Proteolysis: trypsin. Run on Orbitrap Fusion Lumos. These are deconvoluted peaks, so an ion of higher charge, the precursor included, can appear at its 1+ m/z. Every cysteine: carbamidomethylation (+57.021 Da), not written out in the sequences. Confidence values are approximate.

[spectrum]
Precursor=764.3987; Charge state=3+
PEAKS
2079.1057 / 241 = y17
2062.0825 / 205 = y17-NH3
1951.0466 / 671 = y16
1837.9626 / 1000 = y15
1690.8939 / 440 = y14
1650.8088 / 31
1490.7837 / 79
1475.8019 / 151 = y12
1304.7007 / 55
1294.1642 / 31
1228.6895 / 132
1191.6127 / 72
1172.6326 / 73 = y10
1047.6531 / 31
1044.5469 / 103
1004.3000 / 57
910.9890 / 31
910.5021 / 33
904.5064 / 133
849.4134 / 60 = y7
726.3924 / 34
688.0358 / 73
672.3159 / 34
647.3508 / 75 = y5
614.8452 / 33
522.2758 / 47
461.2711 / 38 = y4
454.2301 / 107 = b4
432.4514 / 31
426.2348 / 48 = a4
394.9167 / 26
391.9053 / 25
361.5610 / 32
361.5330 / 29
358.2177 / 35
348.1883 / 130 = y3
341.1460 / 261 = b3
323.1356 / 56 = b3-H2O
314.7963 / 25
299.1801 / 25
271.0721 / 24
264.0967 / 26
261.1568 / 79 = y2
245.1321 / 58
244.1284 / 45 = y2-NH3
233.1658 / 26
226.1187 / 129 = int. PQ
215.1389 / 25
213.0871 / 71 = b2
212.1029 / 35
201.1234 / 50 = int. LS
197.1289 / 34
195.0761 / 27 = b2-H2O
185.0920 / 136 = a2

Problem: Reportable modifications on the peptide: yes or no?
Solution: No, there is none to report.

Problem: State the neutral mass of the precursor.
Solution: 2290.174 Da, obtained as 3 × (m/z − 1.00728).

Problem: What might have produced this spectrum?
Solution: DPQLFSQFRPLLSDWLSNK
P(correct): 0.99
Not ruled out: nothing close